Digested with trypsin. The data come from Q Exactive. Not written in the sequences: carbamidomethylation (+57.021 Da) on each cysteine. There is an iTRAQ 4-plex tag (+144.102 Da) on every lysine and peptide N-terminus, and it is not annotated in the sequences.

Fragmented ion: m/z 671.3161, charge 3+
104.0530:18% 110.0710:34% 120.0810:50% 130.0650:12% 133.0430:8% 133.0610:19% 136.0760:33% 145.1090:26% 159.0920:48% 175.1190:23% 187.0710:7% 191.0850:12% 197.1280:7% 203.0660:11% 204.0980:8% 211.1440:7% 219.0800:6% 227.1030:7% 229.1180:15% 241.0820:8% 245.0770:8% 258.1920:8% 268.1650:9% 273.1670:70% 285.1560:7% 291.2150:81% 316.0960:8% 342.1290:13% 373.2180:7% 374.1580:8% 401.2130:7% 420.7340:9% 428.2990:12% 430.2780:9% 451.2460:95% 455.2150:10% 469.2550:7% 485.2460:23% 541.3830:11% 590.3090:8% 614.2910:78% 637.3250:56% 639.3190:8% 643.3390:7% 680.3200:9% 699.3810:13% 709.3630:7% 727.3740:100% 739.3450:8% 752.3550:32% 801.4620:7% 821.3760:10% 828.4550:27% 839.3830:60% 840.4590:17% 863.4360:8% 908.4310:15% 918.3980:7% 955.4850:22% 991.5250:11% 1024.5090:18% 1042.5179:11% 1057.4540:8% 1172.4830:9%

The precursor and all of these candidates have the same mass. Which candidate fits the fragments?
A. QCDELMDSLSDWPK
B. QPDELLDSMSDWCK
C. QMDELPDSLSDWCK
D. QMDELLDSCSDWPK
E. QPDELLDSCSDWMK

B, QPDELLDSMSDWCK. Ion matches (b and y): 2 for A, 14 for B, 6 for C, 2 for D and 10 for E.

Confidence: 99%
What each peak is: 104.0530 [imm. M]; 133.0430 [imm. C(cam)]; 145.1090 [tag ion]; 159.0920 [imm. W]; 191.0850 [int. SM-CO]; 203.0660 [int. DS]; 219.0800 [int. SM]; 229.1180 [int. LD]; 245.0770 [int. DE]; 273.1670 [b1]; 291.2150 [y1]; 342.1290 [int. PDE]; 451.2460 [y2]; 455.2150 [int. PDEL]; 485.2460 [b3]; 614.2910 [b4]; 637.3250 [y3]; 699.3810 [a5]; 709.3630 [b5-H2O]; 727.3740 [b5]; 752.3550 [y4]; 821.3760 [y5-H2O]; 839.3830 [y5]; 840.4590 [b6]; 955.4850 [b7]; 1024.5090 [b8-H2O]; 1042.5179 [b8]; 1057.4540 [y7]; 1172.4830 [y8]